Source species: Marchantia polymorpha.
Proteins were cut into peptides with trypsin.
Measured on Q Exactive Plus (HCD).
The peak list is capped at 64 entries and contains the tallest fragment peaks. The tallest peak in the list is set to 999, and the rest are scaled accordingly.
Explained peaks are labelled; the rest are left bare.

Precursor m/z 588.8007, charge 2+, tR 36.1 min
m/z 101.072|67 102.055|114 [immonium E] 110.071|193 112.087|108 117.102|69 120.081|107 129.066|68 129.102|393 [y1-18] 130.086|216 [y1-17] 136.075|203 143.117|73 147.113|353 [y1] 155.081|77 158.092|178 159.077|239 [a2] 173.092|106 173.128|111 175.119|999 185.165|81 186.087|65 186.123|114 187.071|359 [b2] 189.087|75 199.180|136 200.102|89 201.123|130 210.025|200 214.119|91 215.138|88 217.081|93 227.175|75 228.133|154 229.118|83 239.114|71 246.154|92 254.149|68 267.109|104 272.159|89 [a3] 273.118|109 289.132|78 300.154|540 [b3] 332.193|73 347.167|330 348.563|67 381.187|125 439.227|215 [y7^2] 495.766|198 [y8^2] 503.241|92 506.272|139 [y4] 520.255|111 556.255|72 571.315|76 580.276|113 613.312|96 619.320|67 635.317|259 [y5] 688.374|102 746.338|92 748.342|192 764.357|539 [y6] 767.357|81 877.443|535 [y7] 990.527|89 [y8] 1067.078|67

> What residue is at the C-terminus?
Residue: lysine (K).

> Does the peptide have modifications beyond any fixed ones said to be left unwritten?
Yes. Modification list: carbamidomethylation on C8.

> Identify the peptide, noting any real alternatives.
DALLEEAC(+57.02)KK, probability 0.99

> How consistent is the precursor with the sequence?
Error +1.0 ppm vs. calculated m/z 588.8001.

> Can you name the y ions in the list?
y1, y4, y5, y6, y7 and y8.

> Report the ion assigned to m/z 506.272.
m/z 506.272 corresponds to y4, i.e. the last 4 residues (ACKK), charge 1+.

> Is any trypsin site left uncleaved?
Cleavage did not occur after K9; the total is 1.